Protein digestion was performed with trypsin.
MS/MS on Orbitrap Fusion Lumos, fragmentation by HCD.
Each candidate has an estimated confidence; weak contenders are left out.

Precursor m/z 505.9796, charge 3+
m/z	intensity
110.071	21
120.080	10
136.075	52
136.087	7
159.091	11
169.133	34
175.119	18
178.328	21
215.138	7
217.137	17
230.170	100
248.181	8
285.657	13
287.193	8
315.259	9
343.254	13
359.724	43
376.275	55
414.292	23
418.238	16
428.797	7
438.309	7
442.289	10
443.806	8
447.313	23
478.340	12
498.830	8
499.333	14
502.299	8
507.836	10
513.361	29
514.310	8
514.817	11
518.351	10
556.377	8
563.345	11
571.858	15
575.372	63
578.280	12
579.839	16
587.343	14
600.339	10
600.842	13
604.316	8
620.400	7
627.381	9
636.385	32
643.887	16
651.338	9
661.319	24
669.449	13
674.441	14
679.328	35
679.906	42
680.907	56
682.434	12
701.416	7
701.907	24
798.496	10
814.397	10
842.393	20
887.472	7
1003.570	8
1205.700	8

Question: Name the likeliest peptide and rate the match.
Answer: [TMT6plex]-IAVVGEGREK[TMT6plex], almost certain, 99%

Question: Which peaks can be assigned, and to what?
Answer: 230.17 cleaved tag, 315.26 a1, 343.25 b1, 359.72 y4^2+, 376.28 y1, 414.29 b2, 513.36 b3, 587.34 y9^2+, 669.45 b5, 701.42 y4-NH3, 798.50 b6, 887.47 y6-NH3, 1003.57 y7

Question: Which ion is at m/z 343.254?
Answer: The signal at m/z 343.254 is annotated b1: the first residue (I), charge 1+.

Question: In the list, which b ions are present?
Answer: b1, b2, b3, b5 and b6.

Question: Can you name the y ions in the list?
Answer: y1, y4, y7 and y9.

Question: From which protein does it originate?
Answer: WD repeat-containing protein 1 (WDR1, O75083), residues 117 to 126.